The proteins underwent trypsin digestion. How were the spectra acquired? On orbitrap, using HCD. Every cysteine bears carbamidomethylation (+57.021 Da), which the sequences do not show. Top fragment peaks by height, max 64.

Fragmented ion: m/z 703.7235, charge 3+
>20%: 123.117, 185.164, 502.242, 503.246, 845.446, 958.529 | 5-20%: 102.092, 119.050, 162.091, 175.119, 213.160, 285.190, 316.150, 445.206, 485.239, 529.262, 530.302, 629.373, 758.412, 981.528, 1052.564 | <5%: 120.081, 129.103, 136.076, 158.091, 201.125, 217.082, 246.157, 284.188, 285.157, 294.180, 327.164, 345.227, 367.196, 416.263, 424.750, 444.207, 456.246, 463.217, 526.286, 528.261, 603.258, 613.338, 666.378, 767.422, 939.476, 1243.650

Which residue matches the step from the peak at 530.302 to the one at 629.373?
Spacing 99.071 -> valine (V), residue mass 99.068.

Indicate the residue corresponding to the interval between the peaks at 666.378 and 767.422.
The gap comes to 101.044. The residue that fits is threonine (T), residue mass 101.048.

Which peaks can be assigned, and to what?
m/z 158.091: y1-NH3
m/z 175.119: y1
m/z 185.164: a2
m/z 213.160: b2
m/z 246.157: y2
m/z 285.157: int(VNA)
m/z 316.150: int(TVD)
m/z 345.227: y3
m/z 416.263: y4
m/z 456.246: b5
m/z 526.286: int(PLTVD)
m/z 530.302: y5
m/z 613.338: y12-H2O++
m/z 629.373: y6
m/z 666.378: b7
m/z 758.412: y7
m/z 767.422: b8
m/z 845.446: y8
m/z 958.529: y9
m/z 981.528: b10
m/z 1052.564: b11
m/z 1243.650: y12

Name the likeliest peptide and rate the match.
LVAGDPLTVDAVISEVNAVAR - near certain

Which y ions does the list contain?
y1, y2, y3, y4, y5, y6, y7, y8, y9 and y12.

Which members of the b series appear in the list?
b2, b5, b7, b8, b10 and b11.

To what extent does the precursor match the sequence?
+0.4 ppm, based on a calculated m/z of 703.7232.

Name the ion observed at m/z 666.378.
The signal at m/z 666.378 corresponds to b7, namely the first 7 residues (LVAGDPL), charge 1+.